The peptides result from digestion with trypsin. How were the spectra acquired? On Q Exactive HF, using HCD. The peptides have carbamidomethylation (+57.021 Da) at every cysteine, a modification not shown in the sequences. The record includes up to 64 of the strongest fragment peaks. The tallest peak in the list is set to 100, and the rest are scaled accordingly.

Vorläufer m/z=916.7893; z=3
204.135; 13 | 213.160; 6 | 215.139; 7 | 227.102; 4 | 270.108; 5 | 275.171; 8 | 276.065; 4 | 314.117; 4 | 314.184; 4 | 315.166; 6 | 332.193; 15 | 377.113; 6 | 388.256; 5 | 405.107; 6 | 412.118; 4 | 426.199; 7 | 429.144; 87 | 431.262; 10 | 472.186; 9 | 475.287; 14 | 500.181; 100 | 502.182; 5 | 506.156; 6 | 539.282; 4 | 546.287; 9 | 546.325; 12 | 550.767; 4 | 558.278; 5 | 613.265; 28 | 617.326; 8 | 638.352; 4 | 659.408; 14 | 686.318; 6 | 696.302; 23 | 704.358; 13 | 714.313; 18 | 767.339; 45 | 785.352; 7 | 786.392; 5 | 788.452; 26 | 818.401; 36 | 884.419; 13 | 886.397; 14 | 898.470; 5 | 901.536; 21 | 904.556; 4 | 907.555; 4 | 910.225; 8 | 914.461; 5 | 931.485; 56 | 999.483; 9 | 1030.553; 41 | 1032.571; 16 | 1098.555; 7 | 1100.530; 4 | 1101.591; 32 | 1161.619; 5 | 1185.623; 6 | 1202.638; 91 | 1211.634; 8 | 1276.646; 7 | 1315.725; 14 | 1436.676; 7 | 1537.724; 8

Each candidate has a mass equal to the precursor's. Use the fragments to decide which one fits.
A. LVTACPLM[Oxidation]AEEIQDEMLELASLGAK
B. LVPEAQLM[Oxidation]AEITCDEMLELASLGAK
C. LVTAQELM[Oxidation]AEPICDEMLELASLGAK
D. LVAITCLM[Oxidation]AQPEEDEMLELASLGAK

The answer is B. Matches among the b and y ions: 11 for A, 17 for B, 12 for C and 11 for D.

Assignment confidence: very high
Explained peaks:
788.452	y8
901.536	y9
1032.571	y10
475.287	y5
659.408	y7
546.325	y6
1537.724	y14
275.171	y3
1211.634	b11
1436.676	y13
1276.646	y12
1098.555	b10
213.160	b2
1161.619	y11
388.256	y4
898.470	b8
638.352	b6